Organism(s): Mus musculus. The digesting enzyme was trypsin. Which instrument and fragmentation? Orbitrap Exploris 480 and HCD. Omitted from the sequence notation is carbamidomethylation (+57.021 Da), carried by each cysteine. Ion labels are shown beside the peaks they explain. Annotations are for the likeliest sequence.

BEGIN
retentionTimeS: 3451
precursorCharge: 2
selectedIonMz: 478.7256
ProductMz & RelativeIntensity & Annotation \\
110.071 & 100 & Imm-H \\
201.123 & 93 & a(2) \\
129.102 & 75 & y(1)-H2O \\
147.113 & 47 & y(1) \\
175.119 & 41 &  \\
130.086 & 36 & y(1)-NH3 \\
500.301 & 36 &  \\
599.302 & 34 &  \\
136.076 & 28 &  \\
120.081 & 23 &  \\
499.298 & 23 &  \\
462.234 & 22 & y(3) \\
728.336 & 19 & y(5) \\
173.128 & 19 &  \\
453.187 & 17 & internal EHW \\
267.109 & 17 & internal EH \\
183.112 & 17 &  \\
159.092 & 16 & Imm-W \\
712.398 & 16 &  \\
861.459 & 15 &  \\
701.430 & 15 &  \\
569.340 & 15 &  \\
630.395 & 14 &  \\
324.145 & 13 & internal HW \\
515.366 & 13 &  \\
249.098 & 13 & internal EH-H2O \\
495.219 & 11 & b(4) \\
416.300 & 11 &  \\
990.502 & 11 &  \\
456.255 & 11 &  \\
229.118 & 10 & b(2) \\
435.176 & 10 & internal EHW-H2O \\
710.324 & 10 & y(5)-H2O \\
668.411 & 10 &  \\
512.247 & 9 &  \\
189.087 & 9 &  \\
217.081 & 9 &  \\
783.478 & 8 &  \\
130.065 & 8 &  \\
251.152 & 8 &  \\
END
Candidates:
  DLEHWEK, probability 99%
Formula: C43H61N11O14
Mass error: -3.4 ppm
Intensity explained: 56%
Bond coverage: 3 of 6
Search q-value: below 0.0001
Protein: RNA polymerase II-associated protein 3 (Rpap3, Q9D706)
Organism: Mus musculus
Observed mass: 955.437 Da
Apparently also in the isolation window: LNSEECADVLKR [z=3] - y(1) (175.12), y(3) (416.30), y(4) (515.37), y(5) (630.40), y(6) (701.43), y(7) (861.46), y(8) (990.50)